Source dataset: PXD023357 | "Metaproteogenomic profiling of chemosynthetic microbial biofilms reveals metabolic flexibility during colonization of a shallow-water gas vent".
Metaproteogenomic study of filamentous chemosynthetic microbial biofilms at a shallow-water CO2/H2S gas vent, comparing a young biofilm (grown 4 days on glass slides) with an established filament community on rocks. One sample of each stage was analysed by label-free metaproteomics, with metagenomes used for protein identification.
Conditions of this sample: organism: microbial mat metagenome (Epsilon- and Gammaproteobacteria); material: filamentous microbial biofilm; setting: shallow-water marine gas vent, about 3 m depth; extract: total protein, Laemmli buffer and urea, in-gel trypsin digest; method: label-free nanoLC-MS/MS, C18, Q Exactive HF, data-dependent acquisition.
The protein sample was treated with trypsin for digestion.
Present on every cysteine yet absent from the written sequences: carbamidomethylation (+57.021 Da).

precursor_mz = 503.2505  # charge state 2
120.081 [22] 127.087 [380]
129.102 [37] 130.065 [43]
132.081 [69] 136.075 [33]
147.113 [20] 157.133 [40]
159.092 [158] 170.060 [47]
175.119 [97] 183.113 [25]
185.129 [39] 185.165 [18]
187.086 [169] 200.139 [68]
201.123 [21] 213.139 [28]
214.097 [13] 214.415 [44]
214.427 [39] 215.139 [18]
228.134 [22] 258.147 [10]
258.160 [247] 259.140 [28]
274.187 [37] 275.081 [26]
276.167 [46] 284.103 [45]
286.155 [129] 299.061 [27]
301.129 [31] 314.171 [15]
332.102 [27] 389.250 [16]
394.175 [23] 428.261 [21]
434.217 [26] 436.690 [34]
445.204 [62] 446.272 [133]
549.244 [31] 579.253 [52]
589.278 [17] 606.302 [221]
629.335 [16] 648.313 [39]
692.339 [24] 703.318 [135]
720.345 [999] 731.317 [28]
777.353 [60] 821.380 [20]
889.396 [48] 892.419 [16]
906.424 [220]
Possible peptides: {"VWNCGLTR": "99%"}
Modified residues: only the fixed ones
Formula: C43H68N14O12S
Monoisotopic mass: 1004.4862 Da
Precursor neutral mass: 1004.486 Da
Fragment matches:
175.119: y1
276.167: y2
389.250: y3
446.272: y4
606.302: y5
720.345: y6
906.424: y7
286.155: b2
259.140: y2-17
428.261: y4-18
589.278: y5-17
703.318: y6-17
889.396: y7-17
445.204: y7-17^2
258.160: a2
215.139: internal LT
275.081: internal NC
301.129: internal WN
332.102: internal NCG
159.092: imm. W